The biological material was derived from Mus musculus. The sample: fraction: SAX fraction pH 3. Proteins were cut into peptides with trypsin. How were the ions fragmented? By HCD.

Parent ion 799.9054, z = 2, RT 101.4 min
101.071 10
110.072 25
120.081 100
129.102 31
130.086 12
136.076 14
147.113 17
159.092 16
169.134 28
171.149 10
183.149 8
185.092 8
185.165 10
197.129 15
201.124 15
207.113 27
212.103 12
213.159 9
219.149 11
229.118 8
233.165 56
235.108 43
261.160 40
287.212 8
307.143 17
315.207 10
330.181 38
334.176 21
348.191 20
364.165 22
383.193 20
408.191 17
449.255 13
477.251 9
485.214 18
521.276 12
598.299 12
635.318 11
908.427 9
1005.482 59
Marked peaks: 120.081 = imm F | 129.102 = y(1)-H2O | 130.086 = y(1)-NH3 | 147.113 = y(1) | 159.092 = imm W | 169.134 = VP-CO internal | 185.092 = PS internal | 197.129 = VP internal | 207.113 = FS-CO internal | 233.165 = a(2) | 235.108 = FS internal | 261.160 = b(2) | 307.143 = y(2) | 330.181 = b(3)-H2O | 334.176 = SFV internal | 348.191 = b(3) | 408.191 = y(3) | 477.251 = b(4)-H2O | 485.214 = PSWN internal | 521.276 = y(4) | 598.299 = PSWNL internal | 635.318 = y(5) | 908.427 = y(7) | 1005.482 = y(8)
Ranking: {"LFSFVPSWNLTC(+57.02)K": "99%"}
Theoretical neutral mass: 1597.7963 Da
Error: -0.0 ppm
Share of listed intensity explained: 76%
Protein match: Apoptosis-associated speck-like protein containing a CARD (Pycard, Q9EPB4)
Protein's organism: Mus musculus
Neutral mass: 1597.796 Da